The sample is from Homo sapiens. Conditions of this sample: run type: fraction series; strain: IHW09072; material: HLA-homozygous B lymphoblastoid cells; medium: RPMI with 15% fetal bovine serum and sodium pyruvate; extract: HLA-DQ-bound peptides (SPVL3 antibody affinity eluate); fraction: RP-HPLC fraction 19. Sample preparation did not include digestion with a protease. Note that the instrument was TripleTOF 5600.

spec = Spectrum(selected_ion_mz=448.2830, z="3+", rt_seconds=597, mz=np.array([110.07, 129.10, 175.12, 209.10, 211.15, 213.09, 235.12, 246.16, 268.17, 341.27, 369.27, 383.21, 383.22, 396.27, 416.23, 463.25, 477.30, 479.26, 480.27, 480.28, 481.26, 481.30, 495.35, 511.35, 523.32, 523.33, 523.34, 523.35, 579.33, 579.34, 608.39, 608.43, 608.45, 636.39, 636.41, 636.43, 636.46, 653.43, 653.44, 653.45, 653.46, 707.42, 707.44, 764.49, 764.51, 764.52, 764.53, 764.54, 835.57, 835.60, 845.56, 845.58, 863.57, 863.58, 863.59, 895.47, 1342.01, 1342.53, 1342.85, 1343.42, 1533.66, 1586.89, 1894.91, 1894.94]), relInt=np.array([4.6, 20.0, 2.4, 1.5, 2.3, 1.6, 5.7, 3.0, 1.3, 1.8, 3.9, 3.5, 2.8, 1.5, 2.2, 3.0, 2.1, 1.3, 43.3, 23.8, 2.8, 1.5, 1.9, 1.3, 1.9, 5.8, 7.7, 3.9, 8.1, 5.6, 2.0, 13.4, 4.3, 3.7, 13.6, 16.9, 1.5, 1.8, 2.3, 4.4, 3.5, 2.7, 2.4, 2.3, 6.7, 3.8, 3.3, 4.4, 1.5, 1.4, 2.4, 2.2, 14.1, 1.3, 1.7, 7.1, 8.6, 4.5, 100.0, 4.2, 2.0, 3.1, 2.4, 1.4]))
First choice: RVLPGLKVPHAR
How sure: 0.99
Modifications: none; Chemical formula: C61H107N21O13; Precursor mass error: -6.4 ppm; Explained intensity: 51%; Cleavages seen: 8 of 11; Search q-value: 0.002; Source protein: Proteasome subunit beta type-10 (PSMB10, P40306); Protein positions: 25-36; Observed mass: 1341.827 Da
Fragment matches: y1 +R 175.12 | y2 +A 246.16 | y3 +H 383.21 | y4 +P 480.27 | y5 +V 579.33 | y6 +K 707.42 | b3 +RVL 369.27 | b5 +PG 523.34 | b6 +L 636.41 | b7 +K 764.52 | b8 +V 863.58 | y4-NH3 463.25 | b8-H2O 845.58 | a3 341.27 | a6 608.43 | p 1342.85 | int. LPG 268.17